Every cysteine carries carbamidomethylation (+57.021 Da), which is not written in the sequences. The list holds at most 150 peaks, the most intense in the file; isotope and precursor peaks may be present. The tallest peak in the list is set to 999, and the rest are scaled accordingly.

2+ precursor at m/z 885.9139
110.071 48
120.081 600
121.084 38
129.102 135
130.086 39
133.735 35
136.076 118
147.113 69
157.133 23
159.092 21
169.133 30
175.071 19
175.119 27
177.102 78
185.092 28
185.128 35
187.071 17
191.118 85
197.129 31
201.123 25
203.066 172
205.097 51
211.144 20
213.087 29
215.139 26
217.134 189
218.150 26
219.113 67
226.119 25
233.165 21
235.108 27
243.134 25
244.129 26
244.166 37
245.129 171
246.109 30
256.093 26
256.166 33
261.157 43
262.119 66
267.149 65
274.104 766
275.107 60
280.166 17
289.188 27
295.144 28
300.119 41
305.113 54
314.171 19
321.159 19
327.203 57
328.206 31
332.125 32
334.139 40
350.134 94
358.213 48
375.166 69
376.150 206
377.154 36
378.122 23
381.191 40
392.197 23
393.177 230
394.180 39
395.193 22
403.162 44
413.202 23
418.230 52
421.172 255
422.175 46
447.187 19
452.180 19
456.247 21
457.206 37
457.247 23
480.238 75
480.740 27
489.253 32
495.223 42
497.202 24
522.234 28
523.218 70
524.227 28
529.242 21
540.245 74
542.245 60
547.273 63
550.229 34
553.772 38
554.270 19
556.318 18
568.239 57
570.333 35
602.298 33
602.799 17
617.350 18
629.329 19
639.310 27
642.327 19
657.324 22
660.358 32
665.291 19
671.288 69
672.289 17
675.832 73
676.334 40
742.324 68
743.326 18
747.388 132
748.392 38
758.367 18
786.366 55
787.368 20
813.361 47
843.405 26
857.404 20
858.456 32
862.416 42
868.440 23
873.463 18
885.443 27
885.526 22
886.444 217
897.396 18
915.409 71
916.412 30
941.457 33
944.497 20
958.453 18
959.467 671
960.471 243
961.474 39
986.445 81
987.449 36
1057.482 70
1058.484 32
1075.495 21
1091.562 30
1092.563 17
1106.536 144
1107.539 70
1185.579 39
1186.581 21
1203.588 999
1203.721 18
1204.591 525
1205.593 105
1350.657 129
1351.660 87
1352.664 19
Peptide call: SDAFFPFPDSLEEAAK
Conf.: 0.99
Elemental formula: C82H115N17O27
Error: -0.9 ppm
Bond coverage: 14 of 15
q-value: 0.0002
Order not fixed by the main ion series: S1-D2
Annotation: 120.081 (imm. F); 121.084 (imm. F iso1); 129.102 (y(1)-18); 130.086 (y(1)-17); 147.113 (y(1)); 175.071 (a(2)); 185.092 (internal-PD-28); 187.071 (internal-DA); 191.118 (internal-AF-28); 201.123 (y(2)-17); 203.066 (b(2)); 213.087 (internal-PD); 215.139 (internal-LE-28); 217.134 (internal-FP-28); 218.150 (y(2)); 219.113 (internal-AF); 243.134 (internal-LE); 245.129 (internal-FP); 246.109 (a(3)); 256.093 (b(3)-18); 267.149 (internal-FF-28); 274.104 (b(3)); 275.107 (b(3) iso1); 289.188 (y(3)); 295.144 (internal-FF); 300.119 (internal-PDS); 334.139 (internal-DAF); 392.197 (internal-FFP); 393.177 (a(4)); 394.180 (a(4) iso1); 403.162 (b(4)-18); 413.202 (internal-PDSL); 418.230 (y(4)); 421.172 (b(4)); 422.175 (b(4) iso1); 447.187 (internal-FPDS); 457.206 (internal-PFPD); 480.238 (y(9)^2+); 480.740 (y(9)^2+ iso1); 489.253 (internal-FPFP); 540.245 (a(5)); 542.245 (internal-PDSLE); 547.273 (y(5)); 550.229 (b(5)-18); 553.772 (y(10)^2+); 554.270 (y(10)^2+ iso1); 568.239 (b(5)); 602.298 (y(11)^2+); 602.799 (y(11)^2+ iso1); 657.324 (internal-PFPDSL); 660.358 (y(6)); 665.291 (b(6)); 671.288 (internal-PDSLEE); 672.289 (internal-PDSLEE iso1); 675.832 (y(12)^2+); 676.334 (y(12)^2+ iso1); 747.388 (y(7)); 748.392 (y(7) iso1); 862.416 (y(8)); 941.457 (y(9)-18); 959.467 (y(9)); 960.471 (y(9) iso1); 961.474 (y(9) iso2); 1106.536 (y(10)); 1107.539 (y(10) iso1); 1185.579 (y(11)-18); 1186.581 (y(11)-18 iso1); 1203.588 (y(11)); 1204.591 (y(11) iso1); 1205.593 (y(11) iso2); 1350.657 (y(12)); 1351.660 (y(12) iso1); 1352.664 (y(12) iso2)

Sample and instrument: The enzyme used for digestion was trypsin. The measurements used Orbitrap Exploris 480 as the mass spectrometer and HCD for fragmentation.